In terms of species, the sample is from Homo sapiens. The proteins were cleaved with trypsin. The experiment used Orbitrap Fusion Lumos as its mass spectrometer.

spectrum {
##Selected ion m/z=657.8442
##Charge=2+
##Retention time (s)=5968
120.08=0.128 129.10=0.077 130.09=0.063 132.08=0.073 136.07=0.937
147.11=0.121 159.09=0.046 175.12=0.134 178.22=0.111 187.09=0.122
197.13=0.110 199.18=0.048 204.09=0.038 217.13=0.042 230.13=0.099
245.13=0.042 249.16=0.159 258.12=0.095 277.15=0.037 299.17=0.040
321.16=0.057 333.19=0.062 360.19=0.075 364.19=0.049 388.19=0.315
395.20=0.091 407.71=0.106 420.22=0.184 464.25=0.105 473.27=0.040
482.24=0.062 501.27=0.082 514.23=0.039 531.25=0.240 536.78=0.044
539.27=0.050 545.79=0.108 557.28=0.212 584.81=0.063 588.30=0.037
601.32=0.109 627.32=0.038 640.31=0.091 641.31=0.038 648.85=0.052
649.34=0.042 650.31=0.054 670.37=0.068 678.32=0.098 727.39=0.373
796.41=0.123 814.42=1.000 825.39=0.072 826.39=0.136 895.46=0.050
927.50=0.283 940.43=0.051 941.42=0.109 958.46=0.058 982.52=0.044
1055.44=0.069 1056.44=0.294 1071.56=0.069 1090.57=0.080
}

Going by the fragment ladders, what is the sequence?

Given a precursor m/z of 657.8442 and a charge of 2+, the neutral mass equals 1313.674 Da.

y series, C-terminal residue first, counted from water plus a proton (19.018):
y1 147.11: +128.09 = K
y2 333.19: +186.08 = W
y3 420.22: +87.03 = S
y4 557.28: +137.06 = H
y5 670.37: +113.09 = L/I
y6 727.39: +57.02 = G
y7 814.42: +87.03 = S
y8 927.50: +113.08 = L/I
y9 1090.57: +163.07 = Y
From: last y ion; to: whole peptide (MH+); difference: 224.11 = an unread stretch

With a proton (1.007) as the starting point, the b ladder from the N-terminus reads:
b? 388.19: +387.18 = an unread stretch
b? 501.27: +113.08 = L/I
b? 588.30: +87.03 = S
b? 895.46: +307.16 = an unread stretch
What is left from the last b ion to MH+ less water: 401.21 = an unread stretch

From these steps alone: <224.11>YLSGLHSWK. Leu and Ile weigh the same, so both are written L.

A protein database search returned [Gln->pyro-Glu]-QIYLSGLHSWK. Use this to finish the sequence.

224.11 Da is [Gln->pyro-Glu]-QI, whose residues add up to 224.116.
Its calculated mass is 1313.677 Da, and the precursor gives 1313.674.

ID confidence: 99%
Assigned peaks: 814.42: y7, 136.07: Imm-Y, 727.39: y6, 388.19: b3, 927.50: y8, 557.28: y4, 420.22: y3, 249.16: internal IY-CO, 796.41: y7-H2O, 147.11: y1, 197.13: a2, 545.79: y9++, 407.71: y7++, 464.25: y8++, 395.20: internal SGLH, 501.27: b4, 1090.57: y9, 129.10: y1-H2O, 360.19: a3, 670.37: y5, 130.09: y1-NH3, 333.19: y2, 648.85: p-H2O++, 895.46: b8, 539.27: y4-H2O, 364.19: internal YLS, 159.09: Imm-W, 536.78: y9-H2O++, 649.34: p-NH3++, 473.27: a4, 627.32: b6-H2O, 588.30: b5, 277.15: internal IY
Likely also present: AWDDFFPGSDR (2+), giving 175.12: y1, 258.12: b2, 531.25: y5, 678.32: y6, 825.39: y7, 1055.44: y9